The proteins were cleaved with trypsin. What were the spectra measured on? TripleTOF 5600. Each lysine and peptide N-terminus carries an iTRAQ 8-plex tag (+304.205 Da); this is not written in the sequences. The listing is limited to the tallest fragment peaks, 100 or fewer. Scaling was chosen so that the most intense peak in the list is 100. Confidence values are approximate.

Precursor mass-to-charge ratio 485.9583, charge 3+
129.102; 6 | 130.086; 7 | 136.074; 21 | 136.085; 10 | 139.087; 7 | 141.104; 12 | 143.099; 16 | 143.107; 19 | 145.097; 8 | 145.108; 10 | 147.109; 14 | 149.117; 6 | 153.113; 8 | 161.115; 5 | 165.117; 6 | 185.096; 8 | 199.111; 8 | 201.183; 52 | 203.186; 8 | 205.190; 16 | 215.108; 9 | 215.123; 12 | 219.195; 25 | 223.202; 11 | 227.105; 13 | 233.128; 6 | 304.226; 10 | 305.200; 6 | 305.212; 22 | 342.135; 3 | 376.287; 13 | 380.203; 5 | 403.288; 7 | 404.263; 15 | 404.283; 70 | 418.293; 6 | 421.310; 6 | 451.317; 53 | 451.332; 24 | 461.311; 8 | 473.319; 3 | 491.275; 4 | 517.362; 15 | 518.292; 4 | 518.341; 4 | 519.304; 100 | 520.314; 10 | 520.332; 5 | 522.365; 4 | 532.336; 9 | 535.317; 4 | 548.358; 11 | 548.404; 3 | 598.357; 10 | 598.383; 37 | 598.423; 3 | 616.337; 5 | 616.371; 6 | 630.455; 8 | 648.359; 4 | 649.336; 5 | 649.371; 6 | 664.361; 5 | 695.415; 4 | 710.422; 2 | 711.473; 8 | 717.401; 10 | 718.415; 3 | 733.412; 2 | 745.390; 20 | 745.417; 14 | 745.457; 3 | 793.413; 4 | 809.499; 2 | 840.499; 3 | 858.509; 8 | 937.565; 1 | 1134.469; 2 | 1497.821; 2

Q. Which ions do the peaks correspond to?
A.
* 305.212 = whole tag
* 342.135 = internal-DPE
* 376.287 = a1
* 404.283 = b1
* 451.317 = y1
* 518.292 = y6-NH3++
* 519.304 = b2
* 520.314 = b2 isotope
* 598.357 = b3-H2O
* 598.383 = y2
* 616.371 = b3
* 711.473 = y3
* 717.401 = a4
* 718.415 = a4 isotope
* 745.417 = b4
* 840.499 = y4
* 858.509 = b5
* 937.565 = y5

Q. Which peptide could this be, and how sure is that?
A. VDPELFK
Est. probability: 0.99

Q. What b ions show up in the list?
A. b1, b2, b3, b4 and b5.